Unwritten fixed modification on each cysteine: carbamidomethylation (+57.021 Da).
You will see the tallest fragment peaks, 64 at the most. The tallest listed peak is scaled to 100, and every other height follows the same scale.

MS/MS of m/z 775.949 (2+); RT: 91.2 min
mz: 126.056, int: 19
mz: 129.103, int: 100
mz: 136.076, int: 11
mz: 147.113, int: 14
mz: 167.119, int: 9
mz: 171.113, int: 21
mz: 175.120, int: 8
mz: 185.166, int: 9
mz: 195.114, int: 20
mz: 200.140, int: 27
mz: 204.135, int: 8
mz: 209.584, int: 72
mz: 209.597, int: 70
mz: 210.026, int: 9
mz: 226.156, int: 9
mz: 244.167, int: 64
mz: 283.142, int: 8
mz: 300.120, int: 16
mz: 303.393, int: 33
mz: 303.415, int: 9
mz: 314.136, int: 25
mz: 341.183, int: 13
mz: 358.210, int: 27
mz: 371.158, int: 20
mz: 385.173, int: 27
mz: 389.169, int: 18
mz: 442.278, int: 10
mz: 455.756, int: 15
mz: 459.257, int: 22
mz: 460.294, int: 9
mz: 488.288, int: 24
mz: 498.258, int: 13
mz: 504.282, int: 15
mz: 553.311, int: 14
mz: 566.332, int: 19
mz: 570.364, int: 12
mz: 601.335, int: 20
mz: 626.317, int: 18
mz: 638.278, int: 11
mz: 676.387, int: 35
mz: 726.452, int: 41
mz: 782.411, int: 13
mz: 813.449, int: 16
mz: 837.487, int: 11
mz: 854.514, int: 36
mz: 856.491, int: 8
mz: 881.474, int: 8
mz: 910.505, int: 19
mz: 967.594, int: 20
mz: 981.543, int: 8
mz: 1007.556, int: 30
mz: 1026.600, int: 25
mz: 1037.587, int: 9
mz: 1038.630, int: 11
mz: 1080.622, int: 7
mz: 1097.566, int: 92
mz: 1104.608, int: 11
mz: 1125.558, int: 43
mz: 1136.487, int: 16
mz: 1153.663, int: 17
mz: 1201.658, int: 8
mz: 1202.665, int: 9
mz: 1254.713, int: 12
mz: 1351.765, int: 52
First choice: AKPTDALQGVVLNPK - 99%
Theoretical neutral mass: 1549.8828 Da
Share of listed intensity explained: 42%
Neutral mass: 1549.883 Da
Residues whose order the peaks leave open: A1-K2, G9-V10, V11-L12
Fragment matches:
147.113,y1
244.167,y2
358.210,y3
570.364,y5
726.452,y7
854.514,y8
967.594,y9
1038.630,y10
1153.663,y11
1254.713,y12
1351.765,y13
676.387,y13(2+)
200.140,b2
981.543,b10
129.103,y1-H2O
226.156,y2-H2O
341.183,y3-NH3
837.487,y8-NH3
314.136,int(PTD)
385.173,int(PTDA)
498.258,int(PTDAL)
626.317,int(PTDALQ)

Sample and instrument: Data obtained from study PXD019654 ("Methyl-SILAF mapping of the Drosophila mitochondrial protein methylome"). The biological source of the sample is Drosophila melanogaster. Larvae grown on holidic food with light or isotope-labelled serine; total larval proteins reduced, alkylated, trypsin-digested, desalted on C18; LC-MS/MS on Q Exactive HF. Digestion of the proteins employed trypsin. Fragmented by HCD.